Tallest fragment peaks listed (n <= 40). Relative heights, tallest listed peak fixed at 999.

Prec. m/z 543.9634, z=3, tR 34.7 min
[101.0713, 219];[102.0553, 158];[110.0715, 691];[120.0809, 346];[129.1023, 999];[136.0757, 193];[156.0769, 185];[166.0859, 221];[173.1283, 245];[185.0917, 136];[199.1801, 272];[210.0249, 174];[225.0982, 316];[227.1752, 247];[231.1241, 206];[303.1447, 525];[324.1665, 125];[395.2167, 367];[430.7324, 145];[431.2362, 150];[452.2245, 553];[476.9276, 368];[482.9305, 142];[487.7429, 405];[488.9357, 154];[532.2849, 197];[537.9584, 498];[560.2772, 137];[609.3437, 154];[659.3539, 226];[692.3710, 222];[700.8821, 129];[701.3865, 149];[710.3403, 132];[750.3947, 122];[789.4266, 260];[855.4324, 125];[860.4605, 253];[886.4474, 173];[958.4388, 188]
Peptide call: QTTQRVGTVVEKHF [fairly high, 90%]
Mass error: +3.0 ppm
Share of listed intensity explained: 36%
Bonds covered: 6 of 13
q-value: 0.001
Taxon: Homo sapiens
Observed mass: 1628.868 Da
Residues the ladder does not order: Q1-T2, T3-V9
Peak labels:
ion	m/z
a1	101.0713
imm E	102.0553
imm H	110.0715
imm F	120.0809
y1	166.0859
y2	303.1447
y3	431.2362
parent-H2O+++	537.9584
y4	560.2772
y5	659.3539
y12-NH3++	692.3710
y12++	700.8821
y12++ 13C	701.3865
b8-NH3	855.4324

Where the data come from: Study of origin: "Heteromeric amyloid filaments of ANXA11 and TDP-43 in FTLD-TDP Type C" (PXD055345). The sample was taken from Homo sapiens. Sample conditions: material: prefrontal cortex, sarkosyl-insoluble filament extract; clinical group: FTLD-TDP type C; extract: sarkosyl-insoluble, chymotrypsin digest; fraction: 3. Cleavage enzyme: chymotrypsin. Recorded with HCD fragmentation (instrument: Q Exactive Plus).